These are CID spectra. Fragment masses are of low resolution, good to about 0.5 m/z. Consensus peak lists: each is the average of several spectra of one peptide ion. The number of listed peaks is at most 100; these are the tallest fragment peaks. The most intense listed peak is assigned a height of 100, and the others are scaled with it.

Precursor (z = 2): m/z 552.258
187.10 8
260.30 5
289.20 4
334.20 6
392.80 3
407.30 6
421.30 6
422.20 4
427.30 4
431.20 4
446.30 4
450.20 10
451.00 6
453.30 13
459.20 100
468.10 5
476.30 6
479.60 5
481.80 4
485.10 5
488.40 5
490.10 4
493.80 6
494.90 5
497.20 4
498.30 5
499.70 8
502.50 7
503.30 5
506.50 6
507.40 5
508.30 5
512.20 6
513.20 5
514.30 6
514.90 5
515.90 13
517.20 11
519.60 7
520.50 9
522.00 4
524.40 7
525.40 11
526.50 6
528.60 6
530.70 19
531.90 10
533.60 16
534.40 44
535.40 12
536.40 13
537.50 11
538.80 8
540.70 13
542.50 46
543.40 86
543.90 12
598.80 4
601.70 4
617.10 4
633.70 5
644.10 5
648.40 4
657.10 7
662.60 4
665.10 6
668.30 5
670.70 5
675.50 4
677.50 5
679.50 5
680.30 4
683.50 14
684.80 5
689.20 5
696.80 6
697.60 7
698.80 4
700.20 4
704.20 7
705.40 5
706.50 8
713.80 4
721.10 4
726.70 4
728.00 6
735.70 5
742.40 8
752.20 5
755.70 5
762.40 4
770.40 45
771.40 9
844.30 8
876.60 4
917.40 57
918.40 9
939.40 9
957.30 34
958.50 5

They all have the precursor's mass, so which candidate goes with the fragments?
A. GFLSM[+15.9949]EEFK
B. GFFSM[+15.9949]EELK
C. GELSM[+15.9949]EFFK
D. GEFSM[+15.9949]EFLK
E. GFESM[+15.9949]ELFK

Answer D: GEFSM[+15.9949]EFLK. Ion matches (b and y): 2 for A, 6 for B, 5 for C, 13 for D and 9 for E.

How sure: 0.99
Marked peaks: y7++ at 459.20, precursor-H2O++ at 543.40, y7 at 917.40, y6 at 770.40, b8 at 957.30, y5 at 683.50, y4 at 536.40, y7 iso1 at 918.40, b8-H2O at 939.40, y6 iso1 at 771.40, b7 at 844.30, b2 at 187.10, y3 at 407.30, b4 at 421.30, b3 at 334.20, y2 at 260.30